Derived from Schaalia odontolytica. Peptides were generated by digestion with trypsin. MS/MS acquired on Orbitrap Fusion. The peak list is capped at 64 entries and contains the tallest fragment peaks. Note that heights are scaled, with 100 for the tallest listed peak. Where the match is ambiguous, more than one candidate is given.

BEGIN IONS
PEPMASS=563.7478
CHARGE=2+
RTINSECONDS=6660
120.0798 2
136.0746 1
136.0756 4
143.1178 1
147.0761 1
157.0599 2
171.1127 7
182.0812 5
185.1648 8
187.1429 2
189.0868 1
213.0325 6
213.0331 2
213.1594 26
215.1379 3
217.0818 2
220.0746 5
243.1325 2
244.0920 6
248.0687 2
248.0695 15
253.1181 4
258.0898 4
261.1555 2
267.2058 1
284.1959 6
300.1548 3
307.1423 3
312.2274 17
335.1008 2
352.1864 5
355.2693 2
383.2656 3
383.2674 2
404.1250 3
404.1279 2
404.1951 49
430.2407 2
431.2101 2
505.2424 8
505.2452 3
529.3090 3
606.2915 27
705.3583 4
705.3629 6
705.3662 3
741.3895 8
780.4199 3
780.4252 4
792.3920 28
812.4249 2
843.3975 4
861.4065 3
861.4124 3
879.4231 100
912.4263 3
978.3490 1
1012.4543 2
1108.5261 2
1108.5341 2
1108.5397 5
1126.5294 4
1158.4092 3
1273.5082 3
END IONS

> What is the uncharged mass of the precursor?
Multiplying (m/z − 1.00728) by 2 gives a neutral mass of 1125.481 Da.

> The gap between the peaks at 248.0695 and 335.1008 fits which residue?
Here the gap is 87.0313, a match for serine (S) with its residue mass of 87.0320.

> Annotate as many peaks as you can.
y2 at 307.1423, y3 at 404.1951, y4 at 505.2452, y5 at 606.2915, y6 at 705.3583, y7 at 792.3920, y8 at 879.4231, b2 at 248.0695, b3 at 335.1008, y8-H2O at 861.4124, y8-H2O 2+ at 431.2101, b4-H2O at 404.1250, a2 at 220.0746, internal-PC[+57.0215] at 258.0898, internal-TTP at 300.1548

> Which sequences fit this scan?
SC[+57.0215]SSVTTPC[+57.0215]K
Confidence: confident

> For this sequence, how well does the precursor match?
From the calculated m/z, 563.7470, an error of +1.4 ppm follows.

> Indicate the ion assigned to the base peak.
For m/z 879.4231, the assignment is y8: the last 8 residues (SSVTTPCK), charge 1+.